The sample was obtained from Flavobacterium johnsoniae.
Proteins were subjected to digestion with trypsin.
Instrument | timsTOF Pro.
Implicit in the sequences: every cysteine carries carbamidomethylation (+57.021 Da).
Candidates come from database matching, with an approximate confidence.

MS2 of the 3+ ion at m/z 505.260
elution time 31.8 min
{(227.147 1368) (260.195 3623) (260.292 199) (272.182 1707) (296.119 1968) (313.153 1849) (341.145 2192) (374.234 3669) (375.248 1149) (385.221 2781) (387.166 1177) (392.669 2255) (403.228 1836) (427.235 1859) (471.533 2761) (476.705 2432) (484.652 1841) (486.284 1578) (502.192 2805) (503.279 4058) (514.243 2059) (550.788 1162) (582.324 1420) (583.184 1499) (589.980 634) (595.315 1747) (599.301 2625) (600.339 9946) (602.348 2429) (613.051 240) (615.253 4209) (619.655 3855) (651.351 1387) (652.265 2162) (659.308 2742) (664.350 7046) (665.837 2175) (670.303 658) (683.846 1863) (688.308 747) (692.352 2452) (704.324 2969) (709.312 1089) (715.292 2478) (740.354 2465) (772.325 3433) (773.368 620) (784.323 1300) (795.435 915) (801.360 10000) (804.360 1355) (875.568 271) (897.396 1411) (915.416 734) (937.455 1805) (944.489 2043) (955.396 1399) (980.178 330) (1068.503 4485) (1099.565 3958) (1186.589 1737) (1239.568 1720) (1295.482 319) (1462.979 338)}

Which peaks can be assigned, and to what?
260.195 y2
341.145 int PEN
374.234 y3
392.669 b6-NH3 2+
503.279 y4
582.324 y5-H2O
599.301 y10-NH3 2+
600.339 y5
664.350 y11 2+
784.323 b6-NH3
801.360 b6
897.396 b7-NH3
1099.565 y9

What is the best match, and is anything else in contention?
WLDRDDIPENIK (0.99)

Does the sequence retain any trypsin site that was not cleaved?
Missed cleavage count: 1; located after R4.

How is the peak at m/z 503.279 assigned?
What appears at m/z 503.279 is y4, namely the last 4 residues (ENIK), charge 1+.

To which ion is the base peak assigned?
The peak at m/z 801.360 comes from b6, that is, the first 6 residues (WLDRDD), charge 1+.

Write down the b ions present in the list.
b6.